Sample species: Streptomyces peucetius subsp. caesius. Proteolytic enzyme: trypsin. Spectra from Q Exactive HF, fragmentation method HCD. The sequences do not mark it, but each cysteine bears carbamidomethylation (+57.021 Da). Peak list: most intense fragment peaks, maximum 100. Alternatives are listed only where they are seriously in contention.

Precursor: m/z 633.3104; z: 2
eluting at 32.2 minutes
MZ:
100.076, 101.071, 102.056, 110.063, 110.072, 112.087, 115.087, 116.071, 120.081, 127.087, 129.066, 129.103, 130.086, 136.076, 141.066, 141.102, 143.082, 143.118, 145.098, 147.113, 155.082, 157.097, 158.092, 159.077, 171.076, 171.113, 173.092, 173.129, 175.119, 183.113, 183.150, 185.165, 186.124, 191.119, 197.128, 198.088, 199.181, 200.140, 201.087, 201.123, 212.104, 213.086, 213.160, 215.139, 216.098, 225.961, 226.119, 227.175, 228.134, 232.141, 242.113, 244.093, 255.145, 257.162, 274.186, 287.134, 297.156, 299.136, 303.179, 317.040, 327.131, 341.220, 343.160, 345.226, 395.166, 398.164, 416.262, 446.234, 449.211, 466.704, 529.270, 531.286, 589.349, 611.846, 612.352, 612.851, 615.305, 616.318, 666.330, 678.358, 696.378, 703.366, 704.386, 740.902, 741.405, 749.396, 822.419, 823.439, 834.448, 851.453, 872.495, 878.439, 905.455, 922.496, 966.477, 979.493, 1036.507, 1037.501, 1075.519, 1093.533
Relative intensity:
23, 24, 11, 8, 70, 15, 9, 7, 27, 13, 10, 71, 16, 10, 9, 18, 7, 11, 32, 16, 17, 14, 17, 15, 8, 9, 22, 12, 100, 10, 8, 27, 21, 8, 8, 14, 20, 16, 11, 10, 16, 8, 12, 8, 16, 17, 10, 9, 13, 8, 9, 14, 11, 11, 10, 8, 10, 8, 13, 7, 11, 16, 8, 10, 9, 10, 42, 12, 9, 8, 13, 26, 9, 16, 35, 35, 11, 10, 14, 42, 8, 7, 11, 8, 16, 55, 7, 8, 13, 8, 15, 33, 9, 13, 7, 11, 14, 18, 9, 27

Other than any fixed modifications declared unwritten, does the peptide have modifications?
None.

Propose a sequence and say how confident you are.
ATGGTEAFDAAVR (high, 99%)

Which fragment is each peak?
175.119 (y1), 274.186 (y2), 345.226 (y3), 416.262 (y4), 531.286 (y5), 678.358 (y6), 749.396 (y7), 878.439 (y8), 979.493 (y9), 1036.507 (y10), 1093.533 (y11), 173.092 (b2), 287.134 (b4), 158.092 (y1-NH3), 257.162 (y2-NH3), 1075.519 (y11-H2O), 155.082 (b2-H2O), 212.104 (b3-H2O), 145.098 (a2), 198.088 (int(TGG-H2O)), 216.098 (int(TGG)), 102.056 (imm. E), 112.087 (imm. R-NH3), 120.081 (imm. F), 1037.501 (y10 isotope)

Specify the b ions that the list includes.
b2 and b4.

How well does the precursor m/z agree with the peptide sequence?
By calculation the m/z is 633.3097, which means an error of +1.2 ppm.

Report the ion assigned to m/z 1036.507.
At m/z 1036.507 the ion is y10, which denotes the last 10 residues (GTEAFDAAVR), charge 1+.

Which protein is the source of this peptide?
PE-PGRS family protein (OGH68_06305, A0ABY6I2X9), residues 218 to 230.